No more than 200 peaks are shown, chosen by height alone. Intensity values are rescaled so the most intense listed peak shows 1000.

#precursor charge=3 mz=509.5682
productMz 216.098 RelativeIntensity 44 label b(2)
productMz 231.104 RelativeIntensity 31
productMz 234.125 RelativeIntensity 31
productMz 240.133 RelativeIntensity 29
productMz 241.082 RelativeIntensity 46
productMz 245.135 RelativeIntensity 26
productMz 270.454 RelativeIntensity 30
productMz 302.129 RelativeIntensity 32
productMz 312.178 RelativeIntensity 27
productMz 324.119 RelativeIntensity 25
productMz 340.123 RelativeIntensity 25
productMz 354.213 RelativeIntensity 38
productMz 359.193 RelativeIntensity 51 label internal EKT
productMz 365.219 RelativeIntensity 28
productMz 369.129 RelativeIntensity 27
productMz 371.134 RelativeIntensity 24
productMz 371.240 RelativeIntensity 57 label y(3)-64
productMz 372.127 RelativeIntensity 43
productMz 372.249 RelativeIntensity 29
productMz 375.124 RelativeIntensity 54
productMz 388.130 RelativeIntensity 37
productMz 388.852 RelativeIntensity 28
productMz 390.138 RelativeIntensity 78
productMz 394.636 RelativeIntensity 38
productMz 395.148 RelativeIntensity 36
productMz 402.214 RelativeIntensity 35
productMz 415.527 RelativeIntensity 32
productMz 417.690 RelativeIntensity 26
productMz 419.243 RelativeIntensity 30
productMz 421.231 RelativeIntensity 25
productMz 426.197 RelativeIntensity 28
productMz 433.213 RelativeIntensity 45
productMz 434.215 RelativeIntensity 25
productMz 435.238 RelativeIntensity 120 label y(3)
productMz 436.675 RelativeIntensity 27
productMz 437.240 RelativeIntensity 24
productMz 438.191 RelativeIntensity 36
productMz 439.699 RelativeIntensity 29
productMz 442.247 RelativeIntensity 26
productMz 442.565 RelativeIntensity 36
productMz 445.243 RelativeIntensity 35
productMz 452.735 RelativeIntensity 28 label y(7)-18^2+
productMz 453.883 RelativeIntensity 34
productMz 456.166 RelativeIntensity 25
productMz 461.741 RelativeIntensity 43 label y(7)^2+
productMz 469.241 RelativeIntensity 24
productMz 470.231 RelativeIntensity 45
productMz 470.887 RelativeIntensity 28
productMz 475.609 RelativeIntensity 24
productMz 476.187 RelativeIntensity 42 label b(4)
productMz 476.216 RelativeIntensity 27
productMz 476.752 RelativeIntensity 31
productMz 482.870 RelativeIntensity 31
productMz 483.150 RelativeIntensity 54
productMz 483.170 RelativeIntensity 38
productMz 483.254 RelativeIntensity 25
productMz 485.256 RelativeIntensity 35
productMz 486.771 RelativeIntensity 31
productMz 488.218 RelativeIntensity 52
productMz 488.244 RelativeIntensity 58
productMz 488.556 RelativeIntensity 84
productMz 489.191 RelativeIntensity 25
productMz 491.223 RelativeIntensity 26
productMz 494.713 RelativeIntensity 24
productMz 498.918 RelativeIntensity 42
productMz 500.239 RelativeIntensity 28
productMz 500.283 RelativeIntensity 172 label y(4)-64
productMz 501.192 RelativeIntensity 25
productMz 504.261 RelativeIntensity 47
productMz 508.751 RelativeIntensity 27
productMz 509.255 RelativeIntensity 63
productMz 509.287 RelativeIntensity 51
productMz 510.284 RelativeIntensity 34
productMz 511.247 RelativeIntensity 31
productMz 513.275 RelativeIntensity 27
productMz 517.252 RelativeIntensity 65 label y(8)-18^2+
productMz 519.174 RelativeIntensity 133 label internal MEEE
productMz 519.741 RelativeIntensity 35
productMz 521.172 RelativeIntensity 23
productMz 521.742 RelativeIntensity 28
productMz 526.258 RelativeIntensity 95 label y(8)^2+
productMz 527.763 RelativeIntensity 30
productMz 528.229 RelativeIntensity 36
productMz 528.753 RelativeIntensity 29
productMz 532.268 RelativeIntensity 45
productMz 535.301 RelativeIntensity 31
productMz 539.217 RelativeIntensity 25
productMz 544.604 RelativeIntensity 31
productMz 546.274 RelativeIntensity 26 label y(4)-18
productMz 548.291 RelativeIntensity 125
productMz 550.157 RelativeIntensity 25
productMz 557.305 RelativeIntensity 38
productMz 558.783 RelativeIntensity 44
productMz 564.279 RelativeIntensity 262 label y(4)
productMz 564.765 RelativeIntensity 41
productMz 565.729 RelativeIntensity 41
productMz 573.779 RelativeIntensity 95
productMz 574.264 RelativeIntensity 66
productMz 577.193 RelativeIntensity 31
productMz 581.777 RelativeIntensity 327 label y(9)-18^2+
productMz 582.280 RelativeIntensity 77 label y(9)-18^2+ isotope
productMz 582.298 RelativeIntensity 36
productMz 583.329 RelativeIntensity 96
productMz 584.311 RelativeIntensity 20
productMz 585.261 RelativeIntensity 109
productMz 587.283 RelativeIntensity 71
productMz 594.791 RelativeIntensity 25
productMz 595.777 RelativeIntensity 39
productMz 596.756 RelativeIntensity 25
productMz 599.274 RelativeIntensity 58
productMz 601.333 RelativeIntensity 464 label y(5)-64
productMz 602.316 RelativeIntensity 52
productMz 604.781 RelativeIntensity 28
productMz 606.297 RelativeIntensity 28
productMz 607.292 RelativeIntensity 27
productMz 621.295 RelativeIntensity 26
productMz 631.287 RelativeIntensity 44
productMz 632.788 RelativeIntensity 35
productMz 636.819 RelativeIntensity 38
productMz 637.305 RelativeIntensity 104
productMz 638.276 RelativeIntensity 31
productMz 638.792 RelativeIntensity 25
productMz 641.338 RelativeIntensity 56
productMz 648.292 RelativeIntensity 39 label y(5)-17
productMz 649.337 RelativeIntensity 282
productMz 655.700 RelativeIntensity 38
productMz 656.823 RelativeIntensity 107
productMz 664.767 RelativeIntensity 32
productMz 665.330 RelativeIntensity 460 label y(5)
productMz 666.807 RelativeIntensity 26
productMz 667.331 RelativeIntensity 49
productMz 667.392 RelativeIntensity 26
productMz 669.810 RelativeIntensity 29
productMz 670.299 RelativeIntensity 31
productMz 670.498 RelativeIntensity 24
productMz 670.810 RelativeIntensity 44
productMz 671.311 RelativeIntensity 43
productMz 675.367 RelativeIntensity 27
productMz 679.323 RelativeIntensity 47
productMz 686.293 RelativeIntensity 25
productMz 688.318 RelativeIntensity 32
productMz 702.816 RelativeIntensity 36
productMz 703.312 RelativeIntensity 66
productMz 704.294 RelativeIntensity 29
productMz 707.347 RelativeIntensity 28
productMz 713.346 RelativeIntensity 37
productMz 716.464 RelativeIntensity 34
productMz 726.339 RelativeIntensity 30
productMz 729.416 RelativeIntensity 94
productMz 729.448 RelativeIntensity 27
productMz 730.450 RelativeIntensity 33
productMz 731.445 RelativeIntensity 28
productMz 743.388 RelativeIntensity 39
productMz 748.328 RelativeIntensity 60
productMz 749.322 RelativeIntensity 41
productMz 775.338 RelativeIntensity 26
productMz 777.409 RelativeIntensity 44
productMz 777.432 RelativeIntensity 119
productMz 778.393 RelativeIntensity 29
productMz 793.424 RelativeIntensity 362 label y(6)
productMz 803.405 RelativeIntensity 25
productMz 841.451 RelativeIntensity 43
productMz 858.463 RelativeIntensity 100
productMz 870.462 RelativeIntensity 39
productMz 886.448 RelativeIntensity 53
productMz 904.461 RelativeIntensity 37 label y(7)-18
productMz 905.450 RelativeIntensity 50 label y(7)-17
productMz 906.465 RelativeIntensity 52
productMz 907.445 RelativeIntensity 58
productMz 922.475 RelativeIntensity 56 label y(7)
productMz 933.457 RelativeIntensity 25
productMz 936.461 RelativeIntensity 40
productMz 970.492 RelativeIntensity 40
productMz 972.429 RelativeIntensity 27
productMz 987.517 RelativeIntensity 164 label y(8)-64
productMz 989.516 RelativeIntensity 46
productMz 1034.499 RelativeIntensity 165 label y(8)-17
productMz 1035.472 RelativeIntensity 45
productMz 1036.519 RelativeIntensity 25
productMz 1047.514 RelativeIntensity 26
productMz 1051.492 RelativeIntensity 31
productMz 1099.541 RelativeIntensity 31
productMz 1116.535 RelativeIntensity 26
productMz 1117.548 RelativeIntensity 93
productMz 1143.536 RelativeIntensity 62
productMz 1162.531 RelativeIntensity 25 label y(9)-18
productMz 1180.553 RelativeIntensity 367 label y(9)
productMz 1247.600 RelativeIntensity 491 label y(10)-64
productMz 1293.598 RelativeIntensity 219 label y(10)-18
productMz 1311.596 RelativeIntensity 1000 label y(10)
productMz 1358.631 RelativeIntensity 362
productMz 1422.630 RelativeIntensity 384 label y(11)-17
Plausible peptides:
  SQMEEEKTEM(+15.99)IR, probability 99%
Elemental formula: C60H103N17O25S2 | Matched intensity: 45% | Protein's organism: Homo sapiens | Observed mass: 1525.683 Da | Order not shown by the fragments: S1-Q2, M10-R12

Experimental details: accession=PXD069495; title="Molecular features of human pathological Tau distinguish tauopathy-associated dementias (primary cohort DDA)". The sample analysed here came from Homo sapiens. Experimental condition: material: cerebral cortex; clinical group: chronic traumatic encephalopathy; extract: sarkosyl-insoluble fraction. Proteolytic enzyme: trypsin. Source instrument: timsTOF Pro.